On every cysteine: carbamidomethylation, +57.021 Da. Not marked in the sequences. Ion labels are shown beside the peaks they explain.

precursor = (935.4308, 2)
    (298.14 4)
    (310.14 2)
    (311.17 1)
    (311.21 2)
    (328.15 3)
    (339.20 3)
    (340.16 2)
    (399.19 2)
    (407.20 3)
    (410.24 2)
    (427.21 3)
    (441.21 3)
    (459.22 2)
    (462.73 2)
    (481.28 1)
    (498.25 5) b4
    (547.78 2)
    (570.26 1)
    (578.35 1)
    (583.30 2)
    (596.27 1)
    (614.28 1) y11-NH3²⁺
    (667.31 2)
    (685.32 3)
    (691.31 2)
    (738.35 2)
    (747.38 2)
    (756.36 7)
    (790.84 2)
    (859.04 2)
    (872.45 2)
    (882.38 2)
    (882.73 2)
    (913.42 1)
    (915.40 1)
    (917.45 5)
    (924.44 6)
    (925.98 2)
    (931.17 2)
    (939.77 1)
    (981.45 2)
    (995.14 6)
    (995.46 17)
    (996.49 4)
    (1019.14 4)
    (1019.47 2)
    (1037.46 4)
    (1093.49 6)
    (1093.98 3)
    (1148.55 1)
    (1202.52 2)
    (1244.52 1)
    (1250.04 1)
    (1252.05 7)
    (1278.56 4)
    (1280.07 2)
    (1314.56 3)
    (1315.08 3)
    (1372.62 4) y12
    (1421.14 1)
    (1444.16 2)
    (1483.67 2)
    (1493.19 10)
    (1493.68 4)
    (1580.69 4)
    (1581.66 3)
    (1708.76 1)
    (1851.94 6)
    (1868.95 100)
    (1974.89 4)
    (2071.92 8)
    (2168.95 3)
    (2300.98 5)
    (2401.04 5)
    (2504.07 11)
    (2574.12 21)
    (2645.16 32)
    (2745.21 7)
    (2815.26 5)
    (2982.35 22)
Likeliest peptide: [Acetyl]-MQPVQQDFHEAADGVR
Reliability: possible, 60%
Other possibilities: something unlisted, possible, 40%
Neutral mass: 1868.847 Da

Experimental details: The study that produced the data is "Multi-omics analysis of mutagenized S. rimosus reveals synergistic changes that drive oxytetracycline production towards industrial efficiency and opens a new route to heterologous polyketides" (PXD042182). Species of origin: Streptomyces rimosus subsp. rimosus. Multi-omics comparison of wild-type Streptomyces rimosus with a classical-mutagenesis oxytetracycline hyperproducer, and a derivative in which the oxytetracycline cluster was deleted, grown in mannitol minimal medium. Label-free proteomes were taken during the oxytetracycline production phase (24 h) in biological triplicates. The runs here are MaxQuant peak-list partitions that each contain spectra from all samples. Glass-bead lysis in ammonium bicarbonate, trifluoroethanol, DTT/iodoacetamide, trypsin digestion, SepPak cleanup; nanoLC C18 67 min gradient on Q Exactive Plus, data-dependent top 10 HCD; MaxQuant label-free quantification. Sample conditions: material: cells. Enzyme used for proteolysis: trypsin. Fragments with a clear isotope pattern were recalculated as singly charged ions.